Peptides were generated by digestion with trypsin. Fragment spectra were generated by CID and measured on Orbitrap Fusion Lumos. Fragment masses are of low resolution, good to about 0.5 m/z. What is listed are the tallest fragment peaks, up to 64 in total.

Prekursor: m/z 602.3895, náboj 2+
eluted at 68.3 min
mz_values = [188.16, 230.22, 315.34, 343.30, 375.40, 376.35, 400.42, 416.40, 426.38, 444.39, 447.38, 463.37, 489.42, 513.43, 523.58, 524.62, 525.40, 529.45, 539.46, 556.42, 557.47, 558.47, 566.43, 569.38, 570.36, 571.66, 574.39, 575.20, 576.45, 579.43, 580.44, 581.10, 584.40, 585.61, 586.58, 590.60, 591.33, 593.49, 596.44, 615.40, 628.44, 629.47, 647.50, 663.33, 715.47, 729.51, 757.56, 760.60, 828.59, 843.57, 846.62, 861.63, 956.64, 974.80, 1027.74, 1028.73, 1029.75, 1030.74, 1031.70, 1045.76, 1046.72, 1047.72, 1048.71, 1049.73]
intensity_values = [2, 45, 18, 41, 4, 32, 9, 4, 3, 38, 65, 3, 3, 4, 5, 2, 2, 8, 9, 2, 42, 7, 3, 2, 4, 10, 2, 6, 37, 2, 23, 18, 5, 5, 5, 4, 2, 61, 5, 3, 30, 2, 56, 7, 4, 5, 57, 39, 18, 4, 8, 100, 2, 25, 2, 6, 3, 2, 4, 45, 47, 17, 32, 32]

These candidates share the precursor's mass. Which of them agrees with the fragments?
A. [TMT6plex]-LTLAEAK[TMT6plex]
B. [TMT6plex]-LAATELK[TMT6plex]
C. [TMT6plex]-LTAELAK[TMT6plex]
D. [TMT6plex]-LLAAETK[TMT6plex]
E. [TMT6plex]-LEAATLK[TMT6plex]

[TMT6plex]-LTLAEAK[TMT6plex], choice A. The number of matched b and y ions is 12 for A, 7 for B, 8 for C, 4 for D and 7 for E.

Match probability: 95%
Peak identities: y1 376.35 | y2 447.38 | y3 576.45 | y4 647.50 | y5 760.60 | y6 861.63 | b1 343.30 | b2 444.39 | b3 557.47 | b4 628.44 | b5 757.56 | b6 828.59 | y6-H2O 843.57 | b2-H2O 426.38 | b3-H2O 539.46 | a1 315.34 | a2 416.40 | a3 529.45 | a5 729.51 | prec-H2O^2 593.49